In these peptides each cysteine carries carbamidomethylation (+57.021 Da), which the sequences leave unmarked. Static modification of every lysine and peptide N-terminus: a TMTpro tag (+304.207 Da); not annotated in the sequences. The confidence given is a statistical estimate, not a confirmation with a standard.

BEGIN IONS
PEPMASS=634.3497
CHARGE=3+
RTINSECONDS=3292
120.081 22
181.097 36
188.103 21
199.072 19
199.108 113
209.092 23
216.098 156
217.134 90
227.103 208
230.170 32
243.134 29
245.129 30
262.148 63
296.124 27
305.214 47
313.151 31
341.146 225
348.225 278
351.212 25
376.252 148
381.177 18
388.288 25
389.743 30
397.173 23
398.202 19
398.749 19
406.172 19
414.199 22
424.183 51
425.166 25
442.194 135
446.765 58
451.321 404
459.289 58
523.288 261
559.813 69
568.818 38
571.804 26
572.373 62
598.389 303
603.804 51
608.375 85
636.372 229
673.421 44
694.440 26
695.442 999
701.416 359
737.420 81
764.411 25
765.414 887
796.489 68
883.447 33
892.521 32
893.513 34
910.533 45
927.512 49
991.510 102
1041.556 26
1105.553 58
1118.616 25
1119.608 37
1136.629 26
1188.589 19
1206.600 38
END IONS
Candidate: AM[Oxidation]LEPENTPFK
Confidence: secure, 99%
Modified residues: oxidation on M2 | Chemical formula: C73[13C]14H139N15[15N]4O25S | Monoisotopic mass: 1900.0261 Da | Species: Mus musculus
Interpreted peaks: imm(F) 120.081, internal-TP-H2O 181.097, internal-NT-CO 188.103, internal-TP 199.108, internal-EP-H2O 209.092, internal-NT 216.098, internal-PF-CO 217.134, internal-EP 227.103, internal-LE 243.134, internal-PF 245.129, whole tag 305.214, internal-NTP 313.151, internal-PEN 341.146, y3²⁺ 348.225, b1 376.252, y4-H2O²⁺ 389.743, y4²⁺ 398.749, internal-PENT 442.194, y5-H2O²⁺ 446.765, y1 451.321, b2-CH4SO 459.289, b2 523.288, y7-H2O²⁺ 559.813, y7²⁺ 568.818, b3-CH4SO 572.373, y2 598.389, a3 608.375, b3 636.372, y3 695.442, b4-CH4SO 701.416, a4 737.420, b4 765.414, y4 796.489, y5-H2O 892.521, y5-NH3 893.513, y5 910.533, b6-CH4SO 927.512, b6 991.510, b7-CH4SO 1041.556, b7 1105.553, y7-H2O 1118.616, y7-NH3 1119.608, y7 1136.629, b8-H2O 1188.589, b8 1206.600

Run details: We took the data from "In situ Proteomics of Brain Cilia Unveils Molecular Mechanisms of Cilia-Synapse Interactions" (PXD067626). The material is from Mus musculus. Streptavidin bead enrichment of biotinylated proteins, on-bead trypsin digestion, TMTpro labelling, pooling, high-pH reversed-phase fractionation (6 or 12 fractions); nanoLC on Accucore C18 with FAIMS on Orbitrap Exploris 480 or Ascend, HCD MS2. The sample: extract: streptavidin-enriched biotinylated proteins; fraction: fraction 6. Protease: trypsin. Fragment ions were generated by HCD.